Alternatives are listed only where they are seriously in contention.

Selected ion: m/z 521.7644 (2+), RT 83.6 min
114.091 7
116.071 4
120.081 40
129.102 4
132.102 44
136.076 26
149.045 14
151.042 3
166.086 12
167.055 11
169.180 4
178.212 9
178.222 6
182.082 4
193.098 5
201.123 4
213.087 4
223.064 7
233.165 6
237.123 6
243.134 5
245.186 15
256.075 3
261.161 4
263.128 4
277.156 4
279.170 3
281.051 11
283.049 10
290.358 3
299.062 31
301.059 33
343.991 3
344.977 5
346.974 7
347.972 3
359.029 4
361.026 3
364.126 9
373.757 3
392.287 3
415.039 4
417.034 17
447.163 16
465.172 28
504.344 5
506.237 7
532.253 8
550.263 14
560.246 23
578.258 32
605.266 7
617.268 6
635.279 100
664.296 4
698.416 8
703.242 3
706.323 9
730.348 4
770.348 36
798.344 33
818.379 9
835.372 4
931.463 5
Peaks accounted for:
y1-H2O: 114.091
y1: 132.102
imm(Y): 136.076
y2: 245.186
internal-YL: 277.156
b3: 364.126
b4-H2O: 447.163
b4: 465.172
a5: 550.263
b5-H2O: 560.246
b5: 578.258
b6-H2O: 617.268
b6: 635.279
a7: 770.348
b7: 798.344
Call: (pyro)-QHDTIGYLL
Estimated confidence: 99%
Lower-ranked matches: none
Modifications: cyclisation to pyroglutamate on the N-terminus
Calculated mass: 1041.5131 Da
Source protein: N-alpha-acetyltransferase 25, NatB auxiliary subunit (NAA25, Q14CX7)
Protein positions: 538-546
Stretches of unproven order: Q1-D3

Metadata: Material from Homo sapiens was analysed. Sample details: extract: HLA-I bound peptides (immunoprecipitation). Protease treatment was omitted before the peptides were measured. Instrument and fragmentation method: Orbitrap Fusion Lumos, HCD.